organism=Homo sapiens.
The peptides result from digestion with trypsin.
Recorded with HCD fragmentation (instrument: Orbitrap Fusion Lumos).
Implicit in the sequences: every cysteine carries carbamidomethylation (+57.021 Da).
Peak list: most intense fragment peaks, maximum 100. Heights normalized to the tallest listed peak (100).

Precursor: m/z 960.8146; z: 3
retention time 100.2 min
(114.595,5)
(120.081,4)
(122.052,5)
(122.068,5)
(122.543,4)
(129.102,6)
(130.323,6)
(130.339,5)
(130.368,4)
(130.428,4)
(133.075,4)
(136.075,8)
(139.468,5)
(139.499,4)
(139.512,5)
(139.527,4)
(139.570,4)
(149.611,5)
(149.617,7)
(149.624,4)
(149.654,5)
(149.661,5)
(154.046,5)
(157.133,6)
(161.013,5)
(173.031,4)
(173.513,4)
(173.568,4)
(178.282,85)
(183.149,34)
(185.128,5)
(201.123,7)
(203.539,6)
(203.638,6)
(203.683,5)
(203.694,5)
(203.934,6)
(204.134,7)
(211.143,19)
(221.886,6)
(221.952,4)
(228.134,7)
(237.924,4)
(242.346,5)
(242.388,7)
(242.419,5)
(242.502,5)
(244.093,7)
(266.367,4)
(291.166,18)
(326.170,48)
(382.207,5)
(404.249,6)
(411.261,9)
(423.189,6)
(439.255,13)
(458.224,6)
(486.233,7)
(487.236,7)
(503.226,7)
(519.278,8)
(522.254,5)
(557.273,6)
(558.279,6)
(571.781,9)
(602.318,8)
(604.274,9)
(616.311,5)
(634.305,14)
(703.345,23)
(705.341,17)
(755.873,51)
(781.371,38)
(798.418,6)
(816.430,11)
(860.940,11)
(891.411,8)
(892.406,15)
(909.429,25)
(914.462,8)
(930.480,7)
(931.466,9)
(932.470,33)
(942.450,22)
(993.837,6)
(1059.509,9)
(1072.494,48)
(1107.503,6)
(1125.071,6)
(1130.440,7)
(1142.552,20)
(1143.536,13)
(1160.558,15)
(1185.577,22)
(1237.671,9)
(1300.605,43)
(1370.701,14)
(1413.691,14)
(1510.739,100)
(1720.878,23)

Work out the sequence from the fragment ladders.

The neutral mass is 2879.422 Da for the 3+ precursor at m/z 960.8146.

y ions read from the C-terminal end; the starting point is water plus a proton (19.018):
y2 204.134: +185.116 = tentatively G + K, order unknown
y3 291.166: +87.032 = S
y4 404.249: +113.083 = L/I
y5 519.278: +115.029 = D
y6 634.305: +115.027 = D
y7 781.371: +147.066 = F
y8 909.429: +128.058 = Q
y9 1072.494: +163.065 = Y
y10 1185.577: +113.083 = L/I
y11 1300.605: +115.028 = D
y12 1413.691: +113.086 = L/I
y13 1510.739: +97.048 = P
y15 1720.878: +210.139 = tentatively L/I + P, order unknown
Intact peptide (MH+) less the final y ion: 1159.55 = a gap of unknown composition

From a start of one proton (1.007), the b ions read from the N-terminal end:
b2 201.123: +200.116 = tentatively L/I + S, or T + V, order unknown
b(n) 604.274: +403.151 = a gap of unknown composition
b(n) 703.345: +99.071 = V
b(n) 816.430: +113.085 = L/I
b(n) 930.480: +114.050 = N
b(n) 1059.509: +129.029 = E
b(n) 1160.558: +101.049 = T
b(n) 1370.701: +210.143 = tentatively L/I + P, order unknown

These steps get as far as [gap 200.116][gap 403.151]VLNET[gap 210.143]PLDLYQFDDLS[gap 185.116], leaving the gaps open. Each L may be isoleucine.

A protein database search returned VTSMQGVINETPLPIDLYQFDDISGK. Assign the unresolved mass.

200.116 Da is VT, whose residues add up to 200.116.
403.151 Da is SMQG, whose residues add up to 403.153.
210.143 Da is PL, whose residues add up to 210.137.
185.116 Da is GK, whose residues add up to 185.116.
Calculated mass 2879.426 Da; observed 2879.422 Da.

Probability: 99%
Fragment assignments: 1510.74 y13; 755.87 y13^2; 326.17 int(PID); 1072.49 y9; 1300.61 y11; 781.37 y7; 183.15 int(PL-CO); 909.43 y8; 1720.88 y15; 703.35 b7; 1185.58 y10; 1142.55 b11-H2O; 211.14 int(PL); 291.17 y3; 892.41 y8-NH3; 1160.56 b11; 634.31 y6; 1413.69 y12; 1370.70 b13; 1143.54 b11-NH3; 439.26 int(LPID); 816.43 b8; 860.94 y15^2; 604.27 b6; 1059.51 b10; 136.08 Imm-Y; 602.32 int(PIDLY); 519.28 y5; 891.41 y8-H2O; 204.13 y2; 201.12 b2; 244.09 int(NE); 228.13 int(IN); 930.48 b9; 798.42 b8-H2O; 458.22 int(INET); 129.10 y1-H2O; 404.25 y4; 120.08 Imm-F